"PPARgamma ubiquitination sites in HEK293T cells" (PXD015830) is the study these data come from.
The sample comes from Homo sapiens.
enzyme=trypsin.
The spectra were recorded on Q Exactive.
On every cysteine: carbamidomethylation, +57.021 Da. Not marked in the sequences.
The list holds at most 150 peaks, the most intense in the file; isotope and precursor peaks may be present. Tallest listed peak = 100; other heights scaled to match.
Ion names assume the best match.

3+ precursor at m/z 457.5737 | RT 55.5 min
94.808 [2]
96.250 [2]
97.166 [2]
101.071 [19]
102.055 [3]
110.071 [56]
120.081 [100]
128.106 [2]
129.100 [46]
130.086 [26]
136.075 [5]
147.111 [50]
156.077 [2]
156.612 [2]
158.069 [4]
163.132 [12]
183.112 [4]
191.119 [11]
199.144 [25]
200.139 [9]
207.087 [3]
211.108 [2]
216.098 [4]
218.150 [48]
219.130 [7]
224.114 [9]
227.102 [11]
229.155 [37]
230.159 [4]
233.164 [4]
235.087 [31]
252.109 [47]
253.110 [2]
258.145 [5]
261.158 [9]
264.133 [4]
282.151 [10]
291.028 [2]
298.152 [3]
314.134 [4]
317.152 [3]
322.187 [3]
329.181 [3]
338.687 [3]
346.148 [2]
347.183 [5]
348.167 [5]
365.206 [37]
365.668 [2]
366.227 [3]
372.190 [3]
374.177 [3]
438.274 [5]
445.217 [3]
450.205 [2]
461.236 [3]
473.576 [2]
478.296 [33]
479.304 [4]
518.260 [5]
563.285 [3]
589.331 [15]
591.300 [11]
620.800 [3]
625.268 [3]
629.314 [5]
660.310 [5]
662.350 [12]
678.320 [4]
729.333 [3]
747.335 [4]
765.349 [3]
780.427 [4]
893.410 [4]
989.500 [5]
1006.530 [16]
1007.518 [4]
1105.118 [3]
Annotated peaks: [(147.111, "y1"), (218.150, "y2"), (183.112, "y3^2"), (478.296, "y4"), (780.427, "y7"), (1006.530, "y9"), (629.314, "y11^2"), (591.300, "b5"), (678.320, "b6"), (765.349, "b7"), (893.410, "b8"), (130.086, "y1-NH3"), (589.331, "y5-NH3"), (338.687, "y6-NH3^2"), (989.500, "y9-NH3"), (563.285, "y10-H2O^2"), (620.800, "y11-NH3^2"), (211.108, "b2-NH3"), (347.183, "b3-H2O"), (348.167, "b3-NH3"), (445.217, "b4-NH3"), (660.310, "b6-H2O"), (747.335, "b7-H2O"), (374.177, "b7-H2O^2"), (200.139, "a2"), (216.098, "int(SQ)"), (224.114, "int(NH-CO)"), (227.102, "int(PE)"), (233.164, "int(LF-CO)"), (252.109, "int(NH)"), (261.158, "int(LF)"), (314.134, "int(PES)"), (329.181, "int(SQL)"), (101.071, "Q immonium"), (102.055, "E immonium"), (110.071, "H immonium"), (120.081, "F immonium"), (253.110, "int(NH) isotope"), (479.304, "y4 isotope")]
Call: LNHPESSQLFAK
Est. probability: 99%
Other contenders: none
Modifications: none; Chemical formula: C61H95N17O19; Error: +0.2 ppm; Cleavages seen: 9 of 11; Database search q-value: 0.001; From protein: Peroxisome proliferator-activated receptor gamma (PPARG, P37231); Protein's organism: Homo sapiens; Residues whose order the peaks leave open: N2-H3, P4-E5